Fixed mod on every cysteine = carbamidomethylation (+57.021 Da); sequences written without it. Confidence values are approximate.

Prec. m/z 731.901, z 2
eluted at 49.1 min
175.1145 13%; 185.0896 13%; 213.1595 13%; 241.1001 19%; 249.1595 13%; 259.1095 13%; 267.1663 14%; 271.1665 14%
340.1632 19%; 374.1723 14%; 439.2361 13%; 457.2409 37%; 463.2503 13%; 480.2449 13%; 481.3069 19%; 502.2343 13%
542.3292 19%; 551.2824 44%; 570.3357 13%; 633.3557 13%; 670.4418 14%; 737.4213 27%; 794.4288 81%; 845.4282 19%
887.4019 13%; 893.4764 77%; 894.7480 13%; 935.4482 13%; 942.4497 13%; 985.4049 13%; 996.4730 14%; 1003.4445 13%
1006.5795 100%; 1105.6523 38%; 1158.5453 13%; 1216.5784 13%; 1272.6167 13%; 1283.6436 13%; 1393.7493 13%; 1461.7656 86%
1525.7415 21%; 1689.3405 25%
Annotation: b4-H2O (241.1001), b4 (259.1095), b5-H2O (340.1632), b6-H2O (439.2361), b6 (457.2409), b7 (570.3357), y6-NH3 (633.3557), y8 (794.4288), y9 (893.4764), y10 (1006.5795), y11 (1105.6523)
Peptide: GGGSVVIVGSVAGFTR
Confidence in the match: 90%
Other possibilities: none
Mods: none; Elemental formula: C64H107N19O20; Theoretical neutral mass: 1461.7940 Da; Cleavages seen: 5 of 15; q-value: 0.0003; Protein: Dehydrogenase/reductase SDR family member 4 (Dhrs4, Q99LB2); Organism: Mus musculus; Residues the ladder does not order: G1-S4, G9-R16

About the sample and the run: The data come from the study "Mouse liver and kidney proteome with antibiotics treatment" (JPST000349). The sample originates from Mus musculus. Recorded for this sample: material: liver. Protease: trypsin. Run on TripleTOF 5600.